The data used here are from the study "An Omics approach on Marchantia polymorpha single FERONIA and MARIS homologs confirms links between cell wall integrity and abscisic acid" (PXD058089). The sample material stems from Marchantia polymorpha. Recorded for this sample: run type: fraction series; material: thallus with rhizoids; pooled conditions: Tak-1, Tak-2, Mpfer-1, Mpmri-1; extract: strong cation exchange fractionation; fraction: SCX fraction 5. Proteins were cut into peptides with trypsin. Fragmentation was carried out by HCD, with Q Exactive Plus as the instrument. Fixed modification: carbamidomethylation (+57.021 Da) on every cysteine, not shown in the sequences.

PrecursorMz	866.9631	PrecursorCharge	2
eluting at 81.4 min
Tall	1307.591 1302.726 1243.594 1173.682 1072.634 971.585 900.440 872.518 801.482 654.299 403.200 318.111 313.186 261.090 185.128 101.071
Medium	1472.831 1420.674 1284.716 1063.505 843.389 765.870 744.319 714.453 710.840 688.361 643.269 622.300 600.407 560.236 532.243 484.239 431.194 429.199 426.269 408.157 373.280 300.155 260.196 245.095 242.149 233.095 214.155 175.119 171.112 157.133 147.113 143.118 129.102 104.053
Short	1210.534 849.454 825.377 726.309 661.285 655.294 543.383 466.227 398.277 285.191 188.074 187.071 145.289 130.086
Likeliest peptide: MEGLETTVASNGGLILK, confident
PTMs: none
Molecular formula: C74H129N19O26S
Calculated mass: 1731.9077 Da
Bond coverage: 14 of 16
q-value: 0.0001
Residues whose order the peaks leave open: M1-E2, G13-L14
Assigned peaks: 872.518: y9, 318.111: b3, 1173.682: y12, 971.585: y10, 1072.634: y11, 1302.726: y13, 801.482: y8, 261.090: b2, 403.200: a4, 233.095: a2, 260.196: y2, 431.194: b4, 300.155: internal EGL, 147.113: y1, 104.053: imm(M), 560.236: b5, 600.407: y6, 1472.831: y15, 714.453: y7, 532.243: a5, 373.280: y3, 171.112: internal GL, 429.199: internal EGLE, 744.319: b7-18, 143.118: internal GL-28, 1284.716: y13-18, 843.389: b8-18, 129.102: y1-18, 643.269: b6-18, 130.086: y1-17, 187.071: internal EG, 661.285: b6, 543.383: y5